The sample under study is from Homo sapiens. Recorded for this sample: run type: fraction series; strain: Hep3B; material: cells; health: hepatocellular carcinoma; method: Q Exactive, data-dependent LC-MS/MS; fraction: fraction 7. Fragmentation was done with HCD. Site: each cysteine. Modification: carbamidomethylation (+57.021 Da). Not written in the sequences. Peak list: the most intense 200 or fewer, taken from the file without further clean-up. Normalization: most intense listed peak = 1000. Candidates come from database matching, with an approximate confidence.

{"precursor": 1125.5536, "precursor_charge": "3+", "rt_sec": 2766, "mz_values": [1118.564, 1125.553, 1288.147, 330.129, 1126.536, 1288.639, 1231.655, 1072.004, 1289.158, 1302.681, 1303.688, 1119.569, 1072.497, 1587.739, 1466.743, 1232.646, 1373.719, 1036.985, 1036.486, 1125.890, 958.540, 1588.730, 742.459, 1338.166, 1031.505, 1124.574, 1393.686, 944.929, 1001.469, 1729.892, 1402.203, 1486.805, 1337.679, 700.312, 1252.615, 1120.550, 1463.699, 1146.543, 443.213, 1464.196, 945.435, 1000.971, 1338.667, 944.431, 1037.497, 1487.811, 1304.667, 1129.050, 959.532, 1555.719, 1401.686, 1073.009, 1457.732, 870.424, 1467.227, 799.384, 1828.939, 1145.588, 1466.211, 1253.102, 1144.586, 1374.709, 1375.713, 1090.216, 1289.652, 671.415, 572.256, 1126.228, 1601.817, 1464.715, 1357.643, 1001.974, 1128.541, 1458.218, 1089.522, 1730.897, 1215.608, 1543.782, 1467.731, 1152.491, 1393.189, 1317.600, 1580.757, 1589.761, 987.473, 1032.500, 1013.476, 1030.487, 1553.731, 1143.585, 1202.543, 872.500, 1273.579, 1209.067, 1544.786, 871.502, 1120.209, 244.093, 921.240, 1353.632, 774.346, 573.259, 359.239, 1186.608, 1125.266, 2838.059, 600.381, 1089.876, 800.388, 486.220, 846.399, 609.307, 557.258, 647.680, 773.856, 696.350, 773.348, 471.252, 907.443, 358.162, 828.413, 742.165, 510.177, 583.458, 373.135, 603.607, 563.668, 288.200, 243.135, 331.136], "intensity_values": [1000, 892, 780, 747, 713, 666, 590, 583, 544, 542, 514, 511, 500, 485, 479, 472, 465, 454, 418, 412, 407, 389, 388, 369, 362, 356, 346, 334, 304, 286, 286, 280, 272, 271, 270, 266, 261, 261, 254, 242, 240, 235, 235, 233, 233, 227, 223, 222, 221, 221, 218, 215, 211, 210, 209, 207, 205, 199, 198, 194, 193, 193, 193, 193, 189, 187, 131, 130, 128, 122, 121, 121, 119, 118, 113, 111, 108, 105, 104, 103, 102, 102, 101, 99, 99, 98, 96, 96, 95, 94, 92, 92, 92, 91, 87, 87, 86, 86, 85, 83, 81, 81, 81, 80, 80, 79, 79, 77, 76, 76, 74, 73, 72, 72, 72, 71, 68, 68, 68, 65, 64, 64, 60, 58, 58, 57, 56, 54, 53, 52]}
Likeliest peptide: DVDLEQVANETHGHVGADLAALCSEAALQAIR isolated at M+1
ID confidence: 90%
Alternatives: nothing close
Modifications: only the fixed ones; Monoisotopic mass: 3372.6368 Da; Bonds covered: 21 of 31; From protein: Transitional endoplasmic reticulum ATPase (VCP, P55072); Protein positions: 393-424; Protein's organism: Homo sapiens; Neutral mass: 3373.639 Da (M+1 peak)
Fragment matches: internal LE = 243.135, internal NE = 244.093, y2 = 288.200, b3 = 330.129, b3 M+1 = 331.136, internal DLE = 358.162, y3 = 359.239, b4 = 443.213, y9-NH3²⁺ = 471.252, internal DLEQ = 486.220, b5 = 572.256, b5 M+1 = 573.259, y5 = 600.381, y6 = 671.415, b6 = 700.312, y7 = 742.459, b14²⁺ = 773.348, b14²⁺ M+1 = 773.856, b7 = 799.384, b7 M+1 = 800.388, y16-NH3²⁺ = 828.413, b8 = 870.424, y8 = 871.502, y8 M+1 = 872.500, b18²⁺ = 944.431, b18²⁺ M+1 = 944.929, b18²⁺ M+2 = 945.435, y9 = 958.540, b19²⁺ = 1000.971, b19²⁺ M+1 = 1001.469, b19²⁺ M+2 = 1001.974, b20²⁺ = 1036.486, b20²⁺ M+1 = 1036.985, b21²⁺ = 1072.004, b21²⁺ M+1 = 1072.497, y10 = 1118.564, y10 M+1 = 1119.569, b22²⁺ = 1128.541, b22²⁺ M+1 = 1129.050, y23-H2O²⁺ = 1186.608, y11 = 1231.655, y24²⁺ = 1252.615, y25²⁺ = 1288.147, y25²⁺ M+1 = 1288.639, y12 = 1302.681, y12 M+1 = 1303.688, y26²⁺ = 1337.679, y13 = 1373.719, y27-NH3²⁺ = 1393.189, y27-NH3²⁺ M+1 = 1393.686, y27²⁺ = 1401.686, y28-NH3²⁺ = 1457.732, y28²⁺ = 1466.211, y14 = 1486.805, y14 M+1 = 1487.811, y15 = 1601.817, y17 = 1729.892, y17 M+1 = 1730.897, y18 = 1828.939